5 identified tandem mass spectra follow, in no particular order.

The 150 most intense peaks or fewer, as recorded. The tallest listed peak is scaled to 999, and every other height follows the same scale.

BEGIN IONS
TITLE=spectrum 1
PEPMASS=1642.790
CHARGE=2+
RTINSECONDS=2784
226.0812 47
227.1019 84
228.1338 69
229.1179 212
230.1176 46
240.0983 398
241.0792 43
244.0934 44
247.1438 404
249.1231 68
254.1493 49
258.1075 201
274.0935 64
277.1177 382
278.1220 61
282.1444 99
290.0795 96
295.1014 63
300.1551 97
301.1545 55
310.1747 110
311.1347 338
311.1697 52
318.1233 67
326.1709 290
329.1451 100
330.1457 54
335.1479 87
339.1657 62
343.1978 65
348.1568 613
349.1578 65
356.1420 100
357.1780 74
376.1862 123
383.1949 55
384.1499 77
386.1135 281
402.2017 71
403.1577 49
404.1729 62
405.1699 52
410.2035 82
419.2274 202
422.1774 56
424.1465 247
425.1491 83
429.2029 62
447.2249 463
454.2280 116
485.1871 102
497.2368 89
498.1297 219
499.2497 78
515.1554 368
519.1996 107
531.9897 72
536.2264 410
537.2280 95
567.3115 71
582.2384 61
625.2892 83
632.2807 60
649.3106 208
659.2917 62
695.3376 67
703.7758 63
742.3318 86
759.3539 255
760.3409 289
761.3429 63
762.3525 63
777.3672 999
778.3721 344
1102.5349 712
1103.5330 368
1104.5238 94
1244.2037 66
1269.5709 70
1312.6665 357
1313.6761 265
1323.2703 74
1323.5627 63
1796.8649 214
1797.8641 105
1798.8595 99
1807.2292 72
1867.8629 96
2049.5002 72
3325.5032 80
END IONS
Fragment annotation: 335.1479 y2; 422.1774 y3; 536.2264 y5; 649.3106 y6; 777.3672 y7; 1102.5349 y10; 1312.6665 y12; 1796.8649 y16; 1867.8629 y17; 247.1438 b2; 376.1862 b3; 447.2249 b4; 318.1233 y2-17; 404.1729 y3-18; 519.1996 y5-17; 632.2807 y6-17; 759.3539 y7-18; 760.3409 y7-17; 419.2274 a4; 227.1019 int. PE; 228.1338 int. NL; 229.1179 int. VE; 240.0983 int. EQ-18; 244.0934 int. DQ; 249.1231 int. FE-28; 258.1075 int. EQ; 277.1177 int. FE; 282.1444 int. EAV-18; 300.1551 int. EAV; 311.1347 int. EQA-18; 326.1709 int. PLD; 329.1451 int. EQA; 330.1457 int. FEA-18; 339.1657 int. VEQ-18; 343.1978 int. LTQ; 348.1568 int. FEA; 356.1420 int. PEE; 357.1780 int. VEQ; 454.2280 int. PLDQ; 485.1871 int. PEEE; 567.3115 int. PLDQL; 582.2384 int. PEEEP; 278.1220 int. FE isotope; 349.1578 int. FEA isotope; 537.2280 y5 isotope; 761.3429 y7-17 isotope; 778.3721 y7 isotope; 1103.5330 y10 isotope; 1313.6761 y12 isotope; 1797.8641 y16 isotope; 1798.8595 y16 2nd isotope
Best hit: VFEAVEQASNLTQAPEEEPIPLDQLGGSC(cam)R (fairly high, 90%)
Explained intensity: 75%
Protein's organism: Homo sapiens

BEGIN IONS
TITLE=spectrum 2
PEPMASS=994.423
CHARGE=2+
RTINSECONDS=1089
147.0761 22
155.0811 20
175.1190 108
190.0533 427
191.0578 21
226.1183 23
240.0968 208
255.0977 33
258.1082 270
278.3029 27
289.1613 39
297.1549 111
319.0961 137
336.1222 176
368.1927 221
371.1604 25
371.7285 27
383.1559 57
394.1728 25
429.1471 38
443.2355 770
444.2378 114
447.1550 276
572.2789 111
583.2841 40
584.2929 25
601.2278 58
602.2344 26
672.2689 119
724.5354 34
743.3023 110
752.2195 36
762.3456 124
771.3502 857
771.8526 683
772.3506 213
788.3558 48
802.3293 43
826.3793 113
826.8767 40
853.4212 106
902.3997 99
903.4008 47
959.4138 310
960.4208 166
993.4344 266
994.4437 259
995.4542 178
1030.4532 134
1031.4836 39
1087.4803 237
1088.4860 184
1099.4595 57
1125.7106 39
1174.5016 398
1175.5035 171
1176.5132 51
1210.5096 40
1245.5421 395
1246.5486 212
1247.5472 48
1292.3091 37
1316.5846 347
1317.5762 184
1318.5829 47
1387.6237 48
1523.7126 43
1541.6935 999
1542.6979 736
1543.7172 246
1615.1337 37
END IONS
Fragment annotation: 175.1190 y1; 289.1613 y3; 443.2355 y5; 572.2789 y6; 788.3558 y8; 902.3997 y10; 959.4138 y11; 1030.4532 y12; 1087.4803 y13; 1174.5016 y14; 1245.5421 y15; 1316.5846 y16; 1387.6237 y17; 1541.6935 y19; 771.3502 y19^2+; 190.0533 b1; 319.0961 b2; 447.1550 b3; 601.2278 b5; 672.2689 b6; 743.3023 b7; 762.3456 y19-18^2+; 826.3793 y20-18^2+; 255.0977 b2-64; 383.1559 b3-64; 429.1471 b3-18; 155.0811 int. PG; 226.1183 int. QP; 240.0968 int. EQ-18; 258.1082 int. EQ; 297.1549 int. PGAA; 368.1927 int. PGAAA; 191.0578 b1 isotope; 444.2378 y5 isotope; 602.2344 b5 isotope; 771.8526 y19^2+ isotope; 772.3506 y19^2+ 2nd isotope; 826.8767 y20-18^2+ isotope; 903.4008 y10 isotope; 960.4208 y11 isotope; 1088.4860 y13 isotope; 1175.5035 y14 isotope; 1176.5132 y14 2nd isotope; 1246.5486 y15 isotope; 1247.5472 y15 2nd isotope; 1542.6979 y19 isotope
Best hit: (ac)-M(ox)EQPGAAASGAGGGSEEPGGGR (high, 99%)
Explained intensity: 83%
Protein's organism: Homo sapiens

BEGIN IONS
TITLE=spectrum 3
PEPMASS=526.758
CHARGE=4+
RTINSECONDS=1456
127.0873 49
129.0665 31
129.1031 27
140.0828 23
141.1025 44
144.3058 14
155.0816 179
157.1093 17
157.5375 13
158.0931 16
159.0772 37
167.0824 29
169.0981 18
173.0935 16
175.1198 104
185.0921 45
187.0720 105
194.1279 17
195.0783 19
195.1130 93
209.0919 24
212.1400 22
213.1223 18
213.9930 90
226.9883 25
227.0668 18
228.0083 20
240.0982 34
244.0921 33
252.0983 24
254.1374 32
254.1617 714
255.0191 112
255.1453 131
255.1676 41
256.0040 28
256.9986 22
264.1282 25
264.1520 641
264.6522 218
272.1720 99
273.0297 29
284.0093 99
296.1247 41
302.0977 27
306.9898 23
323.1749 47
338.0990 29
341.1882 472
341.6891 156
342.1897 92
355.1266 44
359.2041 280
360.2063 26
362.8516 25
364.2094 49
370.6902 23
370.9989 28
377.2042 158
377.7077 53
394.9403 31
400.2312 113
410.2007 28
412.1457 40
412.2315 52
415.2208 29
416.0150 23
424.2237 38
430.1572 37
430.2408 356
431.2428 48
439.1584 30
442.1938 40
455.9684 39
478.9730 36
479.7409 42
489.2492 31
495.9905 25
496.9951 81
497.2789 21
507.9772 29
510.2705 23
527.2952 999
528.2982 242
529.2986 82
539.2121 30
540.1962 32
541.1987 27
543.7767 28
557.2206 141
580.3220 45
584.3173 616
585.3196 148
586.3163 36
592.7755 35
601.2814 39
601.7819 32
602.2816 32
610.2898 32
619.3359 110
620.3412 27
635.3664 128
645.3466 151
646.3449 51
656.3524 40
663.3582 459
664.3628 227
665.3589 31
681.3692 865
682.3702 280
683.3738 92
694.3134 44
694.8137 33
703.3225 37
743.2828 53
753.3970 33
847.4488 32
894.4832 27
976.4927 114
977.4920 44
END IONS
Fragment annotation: 175.1198 y1; 272.1720 y2; 359.2041 y3; 430.2408 y4; 264.1520 y5^2+; 584.3173 y6; 254.1617 b2; 580.3220 b5; 681.3692 b6; 341.1882 b6^2+; 157.1093 y1-18; 158.0931 y1-17; 255.1453 y2-17; 412.2315 y4-18; 510.2705 y5-17; 364.2094 b3-18; 663.3582 b6-18; 847.4488 b8-18; 424.2237 b8-18^2+; 976.4927 b9-18; 610.2898 b11-18^2+; 703.3225 b13-18^2+; 127.0873 int. PG-28; 141.1025 int. PA-28; 155.0816 int. PG; 159.0772 int. AS; 167.0824 int. PS-18; 169.0981 int. PA; 185.0921 int. PS; 187.0720 int. DA; 244.0921 int. QD; 302.0977 int. DAD; 323.1749 int. PGPA; 430.1572 int. QDAD; 442.1938 int. PSEQ; 557.2206 int. PSEQD; 255.1676 b2 isotope; 264.6522 y5^2+ isotope; 341.6891 b6^2+ isotope; 342.1897 b6^2+ 2nd isotope; 360.2063 y3 isotope; 431.2428 y4 isotope; 585.3196 y6 isotope; 664.3628 b6-18 isotope; 682.3702 b6 isotope; 683.3738 b6 2nd isotope; 977.4920 b9-18 isotope
Best hit: RPQTPTPSEQDADPGPASPR (fairly high, 90%)
Explained intensity: 64%
Protein's organism: Homo sapiens

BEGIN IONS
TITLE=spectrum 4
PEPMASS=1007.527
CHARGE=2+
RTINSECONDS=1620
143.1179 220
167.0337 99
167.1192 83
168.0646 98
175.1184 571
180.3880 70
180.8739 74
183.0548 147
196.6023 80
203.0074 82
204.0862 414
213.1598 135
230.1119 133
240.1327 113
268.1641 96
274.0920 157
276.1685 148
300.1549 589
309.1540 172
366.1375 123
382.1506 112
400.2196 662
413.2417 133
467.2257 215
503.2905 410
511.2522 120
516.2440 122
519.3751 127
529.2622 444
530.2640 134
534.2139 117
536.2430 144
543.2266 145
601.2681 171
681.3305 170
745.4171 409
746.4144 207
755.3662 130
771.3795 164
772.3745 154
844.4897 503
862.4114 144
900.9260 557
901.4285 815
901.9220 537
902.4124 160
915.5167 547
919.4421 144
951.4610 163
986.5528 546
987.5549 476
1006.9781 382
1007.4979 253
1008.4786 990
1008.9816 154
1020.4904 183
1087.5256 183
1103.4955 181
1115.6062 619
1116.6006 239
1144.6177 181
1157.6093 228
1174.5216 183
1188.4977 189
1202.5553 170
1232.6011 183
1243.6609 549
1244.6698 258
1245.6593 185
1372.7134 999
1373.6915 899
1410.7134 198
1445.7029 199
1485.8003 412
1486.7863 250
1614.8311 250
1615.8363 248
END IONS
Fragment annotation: 175.1184 y1; 503.2905 y4; 745.4171 y6; 844.4897 y7; 915.5167 y8; 986.5528 y9; 1115.6062 y10; 1243.6609 y11; 1372.7134 y12; 1485.8003 y13; 1614.8311 y14; 400.2196 b3; 529.2622 b4; 771.3795 b6; 511.2522 b4-18; 300.1549 int. AVE; 413.2417 int. AVEL; 530.2640 b4 isotope; 746.4144 y6 isotope; 987.5549 y9 isotope; 1116.6006 y10 isotope; 1244.6698 y11 isotope; 1615.8363 y14 isotope
Best hit: (ac)-TQKEIEQEAAVELSQLR (fairly high, 95%)
Explained intensity: 45%
Protein's organism: Homo sapiens

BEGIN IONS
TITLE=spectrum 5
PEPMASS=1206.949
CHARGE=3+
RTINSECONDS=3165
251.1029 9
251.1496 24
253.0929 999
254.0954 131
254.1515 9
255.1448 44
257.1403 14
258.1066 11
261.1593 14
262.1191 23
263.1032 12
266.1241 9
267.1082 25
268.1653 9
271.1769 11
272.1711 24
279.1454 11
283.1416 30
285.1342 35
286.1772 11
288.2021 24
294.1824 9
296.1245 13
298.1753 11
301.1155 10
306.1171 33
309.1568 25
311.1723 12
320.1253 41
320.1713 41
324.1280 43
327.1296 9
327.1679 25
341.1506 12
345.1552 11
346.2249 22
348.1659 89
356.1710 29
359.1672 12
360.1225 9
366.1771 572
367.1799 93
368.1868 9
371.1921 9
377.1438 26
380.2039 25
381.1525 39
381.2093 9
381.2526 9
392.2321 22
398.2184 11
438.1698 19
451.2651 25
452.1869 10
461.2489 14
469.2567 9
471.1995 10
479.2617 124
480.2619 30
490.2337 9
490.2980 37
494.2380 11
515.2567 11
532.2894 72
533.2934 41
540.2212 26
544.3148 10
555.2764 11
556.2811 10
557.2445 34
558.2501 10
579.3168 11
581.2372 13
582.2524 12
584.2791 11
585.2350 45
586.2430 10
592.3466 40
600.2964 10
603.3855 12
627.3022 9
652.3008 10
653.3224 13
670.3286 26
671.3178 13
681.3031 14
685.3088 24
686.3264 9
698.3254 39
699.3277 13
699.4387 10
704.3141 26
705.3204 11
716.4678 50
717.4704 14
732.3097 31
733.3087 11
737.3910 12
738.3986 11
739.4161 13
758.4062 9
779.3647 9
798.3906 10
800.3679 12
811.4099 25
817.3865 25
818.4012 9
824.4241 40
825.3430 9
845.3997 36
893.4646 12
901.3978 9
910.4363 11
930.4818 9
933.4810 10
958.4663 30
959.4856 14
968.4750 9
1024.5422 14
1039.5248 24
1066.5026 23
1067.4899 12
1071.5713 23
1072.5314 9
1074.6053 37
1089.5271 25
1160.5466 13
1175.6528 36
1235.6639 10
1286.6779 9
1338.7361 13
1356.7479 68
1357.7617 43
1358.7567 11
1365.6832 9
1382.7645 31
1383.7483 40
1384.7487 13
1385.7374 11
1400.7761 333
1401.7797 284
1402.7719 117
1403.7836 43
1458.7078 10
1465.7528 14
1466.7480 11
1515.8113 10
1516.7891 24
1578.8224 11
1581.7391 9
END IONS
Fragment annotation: 288.2021 y2; 490.2980 y4; 603.3855 y5; 716.4678 y6; 1074.6053 y9; 1175.6528 y10; 1400.7761 y12; 1515.8113 y13; 758.4062 y13^2+; 253.0929 b2; 366.1771 b3; 479.2617 b4; 592.3466 b5; 739.4161 b6; 968.4750 b8; 1039.5248 b9; 271.1769 y2-17; 699.4387 y6-17; 1382.7645 y12-18; 1383.7483 y12-17; 348.1659 b3-18; 461.2489 b4-18; 653.3224 b11-18^2+; 451.2651 a4; 251.1496 int. HI; 257.1403 int. HF-28; 258.1066 int. QE; 261.1593 int. LF; 262.1191 int. FN; 266.1241 int. GAH; 285.1342 int. HF; 301.1155 int. NDA; 309.1568 int. PQT-18; 324.1280 int. DAH; 327.1679 int. PQT; 356.1710 int. AHF; 371.1921 int. QEL; 377.1438 int. FND; 381.1525 int. GAHD; 398.2184 int. HFL; 469.2567 int. AHFL; 471.1995 int. DAHF; 490.2337 int. LFND; 254.0954 b2 isotope; 367.1799 b3 isotope; 368.1868 b3 2nd isotope; 480.2619 b4 isotope; 717.4704 y6 isotope; 1384.7487 y12-17 isotope; 1401.7797 y12 isotope; 1402.7719 y12 2nd isotope; 1403.7836 y12 3rd isotope
Best hit: DHILLFNDAHFLMASLGAHDPQTTQELLTTLR (fairly high, 90%)
Explained intensity: 68%
Protein's organism: Homo sapiens

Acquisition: This sample is of Homo sapiens origin. The protease here was trypsin. The experiment used HCD for fragmentation.